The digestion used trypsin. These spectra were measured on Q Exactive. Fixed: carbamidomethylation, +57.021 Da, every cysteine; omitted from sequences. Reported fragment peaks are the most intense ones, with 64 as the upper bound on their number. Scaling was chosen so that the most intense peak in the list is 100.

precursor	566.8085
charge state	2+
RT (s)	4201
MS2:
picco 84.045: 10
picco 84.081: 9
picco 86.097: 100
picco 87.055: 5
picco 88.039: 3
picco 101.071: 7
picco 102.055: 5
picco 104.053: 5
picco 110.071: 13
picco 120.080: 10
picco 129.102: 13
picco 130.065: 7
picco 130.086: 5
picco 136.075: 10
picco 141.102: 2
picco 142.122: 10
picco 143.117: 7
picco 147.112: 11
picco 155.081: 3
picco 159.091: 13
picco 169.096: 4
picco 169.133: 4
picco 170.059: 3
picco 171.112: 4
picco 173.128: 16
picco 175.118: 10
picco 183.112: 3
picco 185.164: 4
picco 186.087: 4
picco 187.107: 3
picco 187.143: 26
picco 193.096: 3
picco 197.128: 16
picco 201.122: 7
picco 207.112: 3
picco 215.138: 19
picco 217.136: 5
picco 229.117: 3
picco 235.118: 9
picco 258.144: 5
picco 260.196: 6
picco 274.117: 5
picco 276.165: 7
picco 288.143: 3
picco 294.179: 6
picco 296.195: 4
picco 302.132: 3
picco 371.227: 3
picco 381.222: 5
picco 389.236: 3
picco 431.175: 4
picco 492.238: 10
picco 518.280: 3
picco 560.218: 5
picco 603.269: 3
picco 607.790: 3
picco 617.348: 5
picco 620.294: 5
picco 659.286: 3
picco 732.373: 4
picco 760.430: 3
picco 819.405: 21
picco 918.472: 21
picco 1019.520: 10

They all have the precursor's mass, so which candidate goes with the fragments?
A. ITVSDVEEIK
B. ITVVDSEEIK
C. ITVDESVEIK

Choice A, ITVSDVEEIK. Compare the matched b and y ions: 10 for A, 8 for B and 7 for C.

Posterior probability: 0.99
Peaks accounted for:
84.05: imm E-H2O
84.08: imm K-NH3
86.10: imm L/I
88.04: imm D
102.06: imm E
129.10: y1-H2O+
130.09: y1-NH3+
147.11: y1+
169.10: internal-VS-H2O
173.13: internal-TV-CO
183.11: internal-TV-H2O
187.11: internal-VS
187.14: a2+
197.13: b2-H2O+
201.12: internal-TV
215.14: b2+
229.12: internal-VE
260.20: y2+
296.20: b3-H2O+
302.13: internal-VSD
371.23: y3-H2O+
389.24: y3+
431.18: internal-SDVE
518.28: y4+
617.35: y5+
732.37: y6+
819.41: y7+
918.47: y8+
1019.52: y9+